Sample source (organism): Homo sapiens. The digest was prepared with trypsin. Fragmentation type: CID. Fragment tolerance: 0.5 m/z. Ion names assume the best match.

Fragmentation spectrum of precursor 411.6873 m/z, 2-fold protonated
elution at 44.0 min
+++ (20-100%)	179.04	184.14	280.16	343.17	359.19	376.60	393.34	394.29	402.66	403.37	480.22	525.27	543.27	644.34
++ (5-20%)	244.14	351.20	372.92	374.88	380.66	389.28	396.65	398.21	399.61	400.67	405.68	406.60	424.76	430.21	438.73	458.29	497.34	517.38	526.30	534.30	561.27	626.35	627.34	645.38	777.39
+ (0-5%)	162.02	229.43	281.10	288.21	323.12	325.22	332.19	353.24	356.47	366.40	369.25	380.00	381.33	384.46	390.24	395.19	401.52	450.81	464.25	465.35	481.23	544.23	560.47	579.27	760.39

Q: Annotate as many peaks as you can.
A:
y1: 179.04
b3: 244.14
y2: 280.16
b4-H2O: 325.22
b4: 343.17
prec-H2O²⁺: 402.66
y4: 480.22
y4 M+1: 481.23
b6-H2O: 525.27
b6-H2O M+1: 526.30
b6: 543.27
b6 M+1: 544.23
y5-H2O: 561.27
y5: 579.27
b7-H2O: 626.35
b7-H2O M+1: 627.34
b7: 644.34
b7 M+1: 645.38

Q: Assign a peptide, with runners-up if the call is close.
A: ADGVTVTC[+57.0215] [0.95]

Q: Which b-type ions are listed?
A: b3, b4, b6 and b7.

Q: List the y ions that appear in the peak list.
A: y1, y2, y4 and y5.

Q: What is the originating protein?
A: Nectin-2 (NECTIN2, Q92692), residues 231 to 238.

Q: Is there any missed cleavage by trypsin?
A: No site was missed.